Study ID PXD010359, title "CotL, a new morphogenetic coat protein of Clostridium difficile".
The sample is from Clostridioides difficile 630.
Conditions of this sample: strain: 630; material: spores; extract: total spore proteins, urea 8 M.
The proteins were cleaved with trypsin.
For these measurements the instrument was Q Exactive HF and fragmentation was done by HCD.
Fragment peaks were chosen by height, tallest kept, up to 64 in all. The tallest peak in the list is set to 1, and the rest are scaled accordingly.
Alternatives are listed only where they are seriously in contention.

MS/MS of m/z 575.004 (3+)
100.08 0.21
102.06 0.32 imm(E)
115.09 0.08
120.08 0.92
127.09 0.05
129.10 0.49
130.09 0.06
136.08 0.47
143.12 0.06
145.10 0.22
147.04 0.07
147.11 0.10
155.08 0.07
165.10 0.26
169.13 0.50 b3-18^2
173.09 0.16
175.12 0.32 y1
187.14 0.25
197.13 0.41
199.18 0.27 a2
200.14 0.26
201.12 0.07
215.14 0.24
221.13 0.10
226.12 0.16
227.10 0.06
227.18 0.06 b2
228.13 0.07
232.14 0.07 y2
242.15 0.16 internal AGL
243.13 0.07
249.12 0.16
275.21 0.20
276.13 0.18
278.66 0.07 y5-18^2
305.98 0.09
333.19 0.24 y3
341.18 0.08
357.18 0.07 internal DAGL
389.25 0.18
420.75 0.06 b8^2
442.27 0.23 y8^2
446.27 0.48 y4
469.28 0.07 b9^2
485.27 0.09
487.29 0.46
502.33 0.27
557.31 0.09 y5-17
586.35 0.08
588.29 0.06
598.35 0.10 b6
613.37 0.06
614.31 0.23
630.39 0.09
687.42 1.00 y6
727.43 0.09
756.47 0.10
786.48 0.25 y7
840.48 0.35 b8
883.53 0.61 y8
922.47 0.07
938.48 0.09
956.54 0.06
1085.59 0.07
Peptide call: LLKDAGLEPVIQITGR
Match confidence: 90%
Next best: n/a
Modified residues: none | Chemical formula: C77H135N21O23 | Share of listed intensity explained: 41% | Cleavages seen: 9 of 15 | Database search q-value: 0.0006 | Species: Clostridioides difficile | Precursor neutral mass: 1721.990 Da